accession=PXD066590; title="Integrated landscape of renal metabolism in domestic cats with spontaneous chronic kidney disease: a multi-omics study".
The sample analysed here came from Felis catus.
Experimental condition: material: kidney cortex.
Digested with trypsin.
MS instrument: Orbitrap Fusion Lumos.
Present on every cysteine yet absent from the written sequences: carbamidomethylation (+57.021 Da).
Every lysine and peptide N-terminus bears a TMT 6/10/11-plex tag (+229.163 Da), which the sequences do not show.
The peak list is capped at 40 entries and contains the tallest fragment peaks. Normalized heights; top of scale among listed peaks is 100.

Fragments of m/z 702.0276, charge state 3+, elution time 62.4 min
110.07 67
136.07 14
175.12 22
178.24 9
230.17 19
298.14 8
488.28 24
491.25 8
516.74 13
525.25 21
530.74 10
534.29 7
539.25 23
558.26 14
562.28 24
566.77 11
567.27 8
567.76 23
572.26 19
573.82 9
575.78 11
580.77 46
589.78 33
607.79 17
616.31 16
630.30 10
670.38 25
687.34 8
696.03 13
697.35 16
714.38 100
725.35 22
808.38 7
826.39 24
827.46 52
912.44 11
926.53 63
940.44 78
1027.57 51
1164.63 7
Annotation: 175.12 (y1) | 488.28 (y4) | 714.38 (y6) | 827.46 (y7) | 926.53 (y8) | 1027.57 (y9) | 1164.63 (y10) | 491.25 (b2) | 562.28 (b3) | 725.35 (b4) | 826.39 (b5) | 940.44 (b6) | 539.25 (b7^2) | 589.78 (b8^2) | 697.35 (y6-17) | 573.82 (y10-18^2) | 808.38 (b5-18) | 530.74 (b7-17^2) | 580.77 (b8-18^2) | 630.30 (b9-18^2) | 687.34 (b10-17^2) | 534.29 (a3) | 912.44 (a6) | 696.03 (p-18^3) | 298.14 (int PEA) | 110.07 (immonium H) | 136.07 (immonium Y) | 230.17 (intact tag)
Candidate peptides:
1. TCAYTNHTVLPEALER, probability 99%
Elemental formula: C88[13C]4H147N24[15N]O29S
Error: -0.6 ppm
Intensity explained: 80%
Bonds covered: 11 of 15
Precursor neutral mass: 2103.061 Da